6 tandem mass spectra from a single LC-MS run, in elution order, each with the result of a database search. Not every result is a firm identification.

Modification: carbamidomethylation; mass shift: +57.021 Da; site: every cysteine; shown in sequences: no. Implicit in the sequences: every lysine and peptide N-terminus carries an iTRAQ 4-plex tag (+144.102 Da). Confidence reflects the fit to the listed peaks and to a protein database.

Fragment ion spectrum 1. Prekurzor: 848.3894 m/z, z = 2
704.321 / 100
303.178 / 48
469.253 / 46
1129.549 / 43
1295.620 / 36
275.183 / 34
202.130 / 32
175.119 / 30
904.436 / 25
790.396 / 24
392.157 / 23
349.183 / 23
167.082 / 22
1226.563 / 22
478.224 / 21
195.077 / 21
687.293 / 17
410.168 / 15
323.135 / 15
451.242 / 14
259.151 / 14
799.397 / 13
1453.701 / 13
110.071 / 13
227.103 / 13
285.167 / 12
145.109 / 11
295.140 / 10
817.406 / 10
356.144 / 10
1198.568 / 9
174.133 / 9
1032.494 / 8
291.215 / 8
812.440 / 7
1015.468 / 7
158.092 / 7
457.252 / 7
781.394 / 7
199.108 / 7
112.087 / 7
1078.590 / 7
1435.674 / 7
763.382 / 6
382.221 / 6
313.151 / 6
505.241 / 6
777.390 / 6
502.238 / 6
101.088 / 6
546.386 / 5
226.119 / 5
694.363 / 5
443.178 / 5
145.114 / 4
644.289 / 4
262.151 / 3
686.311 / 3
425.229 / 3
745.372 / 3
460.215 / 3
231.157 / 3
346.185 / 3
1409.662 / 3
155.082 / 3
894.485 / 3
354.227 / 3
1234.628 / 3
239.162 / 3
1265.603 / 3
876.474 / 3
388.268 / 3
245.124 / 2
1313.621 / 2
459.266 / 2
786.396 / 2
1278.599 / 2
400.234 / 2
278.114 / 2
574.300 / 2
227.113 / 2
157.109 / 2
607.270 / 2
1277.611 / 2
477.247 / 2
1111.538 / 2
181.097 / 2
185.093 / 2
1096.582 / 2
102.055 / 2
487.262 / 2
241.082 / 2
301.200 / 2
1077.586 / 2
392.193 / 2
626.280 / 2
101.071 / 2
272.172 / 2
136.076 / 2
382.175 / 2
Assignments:
y6	704.321
b2	303.178
b4-H3PO4	469.253
y10	1129.549
y12-H3PO4	1295.620
a2	275.183
b1	202.130
y1	175.119
y8	904.436
y3	349.183
y4	478.224
y6-NH3	687.293
p-H3PO4^2+	799.397
int. PE	227.103
b2-H2O	285.167
intact tag	145.109
int. PQS-H2O	295.140
y7	817.406
int. PEE	356.144
y11-H3PO4	1198.568
a1	174.133
y9	1032.494
y9-NH3	1015.468
y1-NH3	158.092
b7-H3PO4	781.394
int. TP	199.108
R-NH3 immonium	112.087
b3-H2O	382.221
int. PQS	313.151
int. PQ	226.119
b6-H3PO4	694.363
int. PEES	443.178
y2	262.151
y6-H2O	686.311
y4-H2O	460.215
b8-H3PO4	894.485
y2-NH3	245.124
b3	400.234
y1-H2O	157.109
y5	607.270
y10-H2O	1111.538
int. TP-H2O	181.097
E immonium	102.055
Q immonium	101.071
Assignment: GTPS[Phospho]PQSIPEESSR
Certainty: 0.99
Precursor mass error: +0.5 ppm; Intensity explained: 65%

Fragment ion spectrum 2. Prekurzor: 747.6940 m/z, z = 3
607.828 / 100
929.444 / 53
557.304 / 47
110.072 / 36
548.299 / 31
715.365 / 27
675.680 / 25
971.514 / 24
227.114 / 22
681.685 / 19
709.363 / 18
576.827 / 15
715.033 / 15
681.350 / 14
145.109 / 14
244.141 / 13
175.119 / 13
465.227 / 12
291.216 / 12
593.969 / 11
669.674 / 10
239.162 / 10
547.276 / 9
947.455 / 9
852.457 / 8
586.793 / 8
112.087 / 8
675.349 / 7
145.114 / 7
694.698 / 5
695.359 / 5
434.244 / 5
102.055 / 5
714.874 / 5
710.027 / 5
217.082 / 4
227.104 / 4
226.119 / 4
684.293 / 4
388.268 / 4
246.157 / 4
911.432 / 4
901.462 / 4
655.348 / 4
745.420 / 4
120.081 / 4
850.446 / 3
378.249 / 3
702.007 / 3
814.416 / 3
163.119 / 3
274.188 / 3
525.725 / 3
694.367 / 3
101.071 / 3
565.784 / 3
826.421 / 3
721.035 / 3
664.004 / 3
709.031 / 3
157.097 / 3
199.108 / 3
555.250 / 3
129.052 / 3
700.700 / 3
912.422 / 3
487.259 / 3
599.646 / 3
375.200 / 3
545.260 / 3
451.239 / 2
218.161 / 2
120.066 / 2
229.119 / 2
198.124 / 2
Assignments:
y10^2+	607.828
b7-H3PO4	929.444
p-H3PO4^3+ 13C	715.365
y8	971.514
p-H3PO4^3+	715.033
intact tag	145.109
b7-H3PO4^2+	465.227
b14^2+	947.455
b9-H3PO4^2+	586.793
R-NH3 immonium	112.087
y1-H2O	102.055
y12^2+	714.874
y2-H2O	217.082
b1	246.157
y6	745.420
y14^2+	850.446
b6-H3PO4	814.416
Q immonium	101.071
b2	375.200
a1	218.161
y1	120.066
Assignment: TES[Phospho]RDVDSRPEIQRLDT
Certainty: 0.98
Precursor mass error: +2.0 ppm; Intensity explained: 41%

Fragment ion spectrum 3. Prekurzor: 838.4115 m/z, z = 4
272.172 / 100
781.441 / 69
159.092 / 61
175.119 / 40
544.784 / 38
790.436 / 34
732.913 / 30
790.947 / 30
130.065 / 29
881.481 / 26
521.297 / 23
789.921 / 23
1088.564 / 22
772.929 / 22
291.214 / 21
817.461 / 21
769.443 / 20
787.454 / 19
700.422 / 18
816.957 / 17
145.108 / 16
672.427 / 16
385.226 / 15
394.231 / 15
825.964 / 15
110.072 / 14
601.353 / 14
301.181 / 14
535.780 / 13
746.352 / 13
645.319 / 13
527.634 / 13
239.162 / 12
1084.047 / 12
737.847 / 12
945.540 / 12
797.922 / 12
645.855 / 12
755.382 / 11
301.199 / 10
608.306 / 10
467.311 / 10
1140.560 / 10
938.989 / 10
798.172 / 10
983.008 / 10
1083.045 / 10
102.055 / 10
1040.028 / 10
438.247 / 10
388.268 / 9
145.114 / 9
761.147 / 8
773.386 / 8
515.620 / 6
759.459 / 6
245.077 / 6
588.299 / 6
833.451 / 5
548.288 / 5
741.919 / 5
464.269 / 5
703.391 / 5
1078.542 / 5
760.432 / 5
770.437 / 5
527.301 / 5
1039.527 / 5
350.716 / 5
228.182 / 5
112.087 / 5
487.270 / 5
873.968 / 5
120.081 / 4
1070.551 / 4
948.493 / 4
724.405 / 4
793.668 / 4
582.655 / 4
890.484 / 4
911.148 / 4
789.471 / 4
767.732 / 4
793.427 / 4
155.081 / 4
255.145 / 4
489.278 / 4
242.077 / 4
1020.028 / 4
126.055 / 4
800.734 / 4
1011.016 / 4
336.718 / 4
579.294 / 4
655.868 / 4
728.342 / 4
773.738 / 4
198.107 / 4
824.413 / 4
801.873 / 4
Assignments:
y2	272.172
y13-H3PO4^2+	781.441
W immonium	159.092
y1	175.119
b8^2+	544.784
y12-H3PO4^2+	732.913
y15-H3PO4^2+	881.481
b8	1088.564
y14-H3PO4^2+ 13C	817.461
b6-H2O	769.443
b6	787.454
b5	700.422
y14-H3PO4^2+	816.957
intact tag	145.108
a5	672.427
b6-H2O^2+	385.226
b6^2+	394.231
b4	601.353
b4^2+	301.181
b8-H2O^2+	535.780
b13^2+	746.352
b11^2+	645.319
y7-H3PO4	755.382
int. PPK	467.311
y21-H3PO4^2+	1140.560
y16-H3PO4^2+	938.989
y20-H3PO4^2+	1083.045
E immonium	102.055
y19-H3PO4^2+ 13C	1040.028
y4-H3PO4	438.247
y12-NH3^2+	773.386
a6	759.459
int. DE	245.077
b9^2+	588.299
y10-H3PO4^2+	548.288
y19-H3PO4^2+	1039.527
b5^2+	350.716
R-NH3 immonium	112.087
b7^2+	487.270
b8-H2O	1070.551
int. PG	155.081
y2-NH3	255.145
y18-H3PO4^2+	1011.016
b9-H2O^2+	579.294
b14-H2O^2+	801.873
Assignment: RQATVSWDSGGSDEAPPKPSRPGYPS[Phospho]PR
Certainty: 0.95
Other candidates: RQATVSWDSGGSDEAPPKPS[Phospho]RPGYPSPR (confidence 0.05)
The doubt is over which residue is modified.
Precursor mass error: +2.5 ppm; Intensity explained: 60%

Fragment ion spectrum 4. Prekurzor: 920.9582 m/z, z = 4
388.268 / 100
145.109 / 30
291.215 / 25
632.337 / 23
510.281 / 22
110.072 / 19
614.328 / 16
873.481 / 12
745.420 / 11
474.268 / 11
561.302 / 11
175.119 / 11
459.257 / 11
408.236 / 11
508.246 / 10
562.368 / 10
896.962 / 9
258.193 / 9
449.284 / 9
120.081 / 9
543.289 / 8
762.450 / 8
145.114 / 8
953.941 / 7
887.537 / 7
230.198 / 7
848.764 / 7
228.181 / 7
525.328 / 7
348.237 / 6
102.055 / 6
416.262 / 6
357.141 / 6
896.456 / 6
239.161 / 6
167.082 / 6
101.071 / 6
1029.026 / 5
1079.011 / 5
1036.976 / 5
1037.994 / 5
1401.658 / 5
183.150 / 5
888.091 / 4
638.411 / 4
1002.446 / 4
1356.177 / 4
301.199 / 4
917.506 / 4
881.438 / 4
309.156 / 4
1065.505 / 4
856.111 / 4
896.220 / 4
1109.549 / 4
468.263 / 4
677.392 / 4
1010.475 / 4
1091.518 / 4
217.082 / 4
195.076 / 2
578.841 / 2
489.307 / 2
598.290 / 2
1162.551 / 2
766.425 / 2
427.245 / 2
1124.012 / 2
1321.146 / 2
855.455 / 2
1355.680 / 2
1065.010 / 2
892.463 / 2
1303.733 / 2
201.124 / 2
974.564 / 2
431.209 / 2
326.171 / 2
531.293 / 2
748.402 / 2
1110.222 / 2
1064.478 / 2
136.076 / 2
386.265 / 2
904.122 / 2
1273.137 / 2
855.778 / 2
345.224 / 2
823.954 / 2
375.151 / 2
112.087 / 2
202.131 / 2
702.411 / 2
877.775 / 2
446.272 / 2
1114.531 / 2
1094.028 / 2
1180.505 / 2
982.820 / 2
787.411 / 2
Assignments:
y2	388.268
intact tag	145.109
y1	291.215
b5	632.337
H immonium	110.072
b5-H2O	614.328
b7	873.481
b6	745.420
b3	474.268
b4	561.302
int. PPRG	408.236
b1	258.193
F immonium	120.081
b4-H2O	543.289
a1	230.198
y19^3+	848.764
y3	525.328
E immonium	102.055
p-H3PO4^4+	896.456
Q immonium	101.071
y4	638.411
y21-H3PO4^2+ 13C	1356.177
int. SE	217.082
y7^2+	578.841
y10^2+	766.425
y21-H3PO4^2+	1355.680
y8	1303.733
Y immonium	136.076
b2	345.224
int. SESA	375.151
R-NH3 immonium	112.087
a3	446.272
Assignment: ISESALQPS[Phospho]PPPRGDYDDEVFMKDLHPK
Certainty: 0.90
Other candidates: ISESALQPSPPPRGDY[Phospho]DDEVFMKDLHPK (confidence 0.05)
The doubt is over which residue is modified.
Precursor mass error: +2.1 ppm; Intensity explained: 55%

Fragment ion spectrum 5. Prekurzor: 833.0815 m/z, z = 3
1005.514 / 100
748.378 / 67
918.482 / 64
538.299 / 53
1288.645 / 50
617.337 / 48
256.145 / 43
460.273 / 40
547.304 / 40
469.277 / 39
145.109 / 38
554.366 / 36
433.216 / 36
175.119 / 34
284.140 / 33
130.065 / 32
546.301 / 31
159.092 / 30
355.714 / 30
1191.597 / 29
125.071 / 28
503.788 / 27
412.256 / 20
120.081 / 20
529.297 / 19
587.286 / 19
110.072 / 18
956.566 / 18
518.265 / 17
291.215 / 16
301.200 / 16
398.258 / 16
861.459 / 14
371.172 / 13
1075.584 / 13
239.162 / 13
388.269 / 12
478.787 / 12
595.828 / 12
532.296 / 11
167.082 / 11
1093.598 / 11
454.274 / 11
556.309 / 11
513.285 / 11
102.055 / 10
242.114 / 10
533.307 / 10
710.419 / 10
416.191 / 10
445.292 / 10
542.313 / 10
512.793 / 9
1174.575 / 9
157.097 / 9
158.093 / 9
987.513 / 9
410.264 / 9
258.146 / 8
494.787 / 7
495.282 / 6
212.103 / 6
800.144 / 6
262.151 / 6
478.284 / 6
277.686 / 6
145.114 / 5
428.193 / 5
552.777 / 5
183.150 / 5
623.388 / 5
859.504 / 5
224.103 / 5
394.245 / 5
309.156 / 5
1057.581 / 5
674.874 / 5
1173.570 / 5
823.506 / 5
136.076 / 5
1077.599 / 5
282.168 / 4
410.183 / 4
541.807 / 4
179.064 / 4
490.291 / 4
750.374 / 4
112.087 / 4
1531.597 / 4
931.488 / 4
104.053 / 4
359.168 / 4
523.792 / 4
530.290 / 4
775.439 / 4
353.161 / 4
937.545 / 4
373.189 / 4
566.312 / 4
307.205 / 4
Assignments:
y10	1005.514
y7	748.378
y9	918.482
y12	1288.645
y6	617.337
int. PW-CO	256.145
b6-H3PO4^2+	469.277
intact tag	145.109
b2	554.366
y4	433.216
y1	175.119
int. PW	284.140
y5	546.301
W immonium	159.092
b4-H3PO4^2+	355.714
y11	1191.597
b5-H3PO4^2+	412.256
H immonium	110.072
b6^2+	518.265
y8	861.459
int. SPW	371.172
b8-H3PO4^2+	556.309
b4-H3PO4	710.419
y4-NH3	416.191
b7-H3PO4^2+	512.793
y11-NH3	1174.575
y1-NH3	158.093
y10-H2O	987.513
int. SGL	258.146
y2	262.151
b2^2+	277.686
int. PWSG	428.193
b7-H2O^2+	552.777
b3-H2O	623.388
b5-H3PO4	823.506
b1	282.168
R-NH3 immonium	112.087
M immonium	104.053
y3-NH3	359.168
int. SPW-H2O	353.161
b6-H3PO4	937.545
int. GLMA	373.189
Assignment: HKSS[Phospho]LNSSPWSGLMALGNSR
Certainty: 0.70
Other candidates: HKS[Phospho]SLNSSPWSGLMALGNSR (confidence 0.30)
The doubt is over which residue is modified.

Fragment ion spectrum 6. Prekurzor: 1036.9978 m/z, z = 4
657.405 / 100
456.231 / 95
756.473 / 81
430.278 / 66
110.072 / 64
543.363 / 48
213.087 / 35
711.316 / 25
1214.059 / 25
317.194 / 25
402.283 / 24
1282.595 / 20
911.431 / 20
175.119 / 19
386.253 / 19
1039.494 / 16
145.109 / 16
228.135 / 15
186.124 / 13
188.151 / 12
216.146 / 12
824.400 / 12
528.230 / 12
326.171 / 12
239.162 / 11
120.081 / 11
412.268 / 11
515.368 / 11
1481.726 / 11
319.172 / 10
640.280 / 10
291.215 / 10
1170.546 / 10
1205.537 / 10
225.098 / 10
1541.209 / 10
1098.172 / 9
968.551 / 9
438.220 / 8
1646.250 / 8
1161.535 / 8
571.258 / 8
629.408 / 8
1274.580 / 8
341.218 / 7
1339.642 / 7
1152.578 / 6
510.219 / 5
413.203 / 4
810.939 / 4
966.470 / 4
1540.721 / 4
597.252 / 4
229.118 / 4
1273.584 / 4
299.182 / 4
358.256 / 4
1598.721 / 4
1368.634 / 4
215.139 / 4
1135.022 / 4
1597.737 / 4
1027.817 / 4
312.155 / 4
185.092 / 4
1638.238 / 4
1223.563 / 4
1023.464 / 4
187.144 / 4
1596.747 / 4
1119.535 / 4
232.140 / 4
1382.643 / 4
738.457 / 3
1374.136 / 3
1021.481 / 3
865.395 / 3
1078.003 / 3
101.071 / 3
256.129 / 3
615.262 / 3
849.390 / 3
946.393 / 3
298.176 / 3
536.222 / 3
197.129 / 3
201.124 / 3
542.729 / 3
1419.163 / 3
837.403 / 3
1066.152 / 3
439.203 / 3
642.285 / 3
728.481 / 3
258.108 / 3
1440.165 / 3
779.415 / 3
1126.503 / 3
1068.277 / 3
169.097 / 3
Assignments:
b5	657.405
y4	456.231
b6	756.473
b3	430.278
H immonium	110.072
b4	543.363
int. PD	213.087
y7-H3PO4	711.316
y23-H3PO4^2+	1214.059
b2	317.194
a3	402.283
y24-H3PO4^2+	1282.595
y9-H3PO4	911.431
y1	175.119
y10-H3PO4	1039.494
intact tag	145.109
int. LN	228.135
a1	188.151
b1	216.146
y8-H3PO4	824.400
int. PDLSD	528.230
int. PDL	326.171
b3-H2O	412.268
a4	515.368
y14-H3PO4	1481.726
y3	319.172
y6-H3PO4	640.280
y22-H3PO4^2+	1170.546
int. HS	225.098
b8	968.551
y4-H2O	438.220
y31-H3PO4^2+	1646.250
y5	571.258
a5	629.408
int. LLN	341.218
y11-H3PO4	1152.578
int. PDLS	413.203
b14^2+	810.939
int. DL	229.118
b2-H2O	299.182
int. TL	215.139
y21-H3PO4^2+	1135.022
y30-H3PO4^2+	1597.737
int. VPD	312.155
int. PD-CO	185.092
int. TL-CO	187.144
y15-H3PO4	1596.747
y2	232.140
y26-H3PO4^2+	1382.643
b6-H2O	738.457
y20-H3PO4^2+	1078.003
Q immonium	101.071
int. PDLSDS	615.262
int. VP	197.129
int. LS	201.124
y4-NH3	439.203
a6	728.481
y27-H3PO4^2+	1440.165
Assignment: ATLLNVPDLSDSIHSANASERDDISEIQSLAS[Phospho]DHSGR
Certainty: 0.99
Precursor mass error: +3.7 ppm; Intensity explained: 81%

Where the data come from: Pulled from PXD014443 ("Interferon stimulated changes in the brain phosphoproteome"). The sample analysed here came from Mus musculus. The sample: material: primary astrocytes; extract: singly phosphorylated peptides; fraction: 2. Cleavage enzyme: trypsin. Instrument: Q Exactive.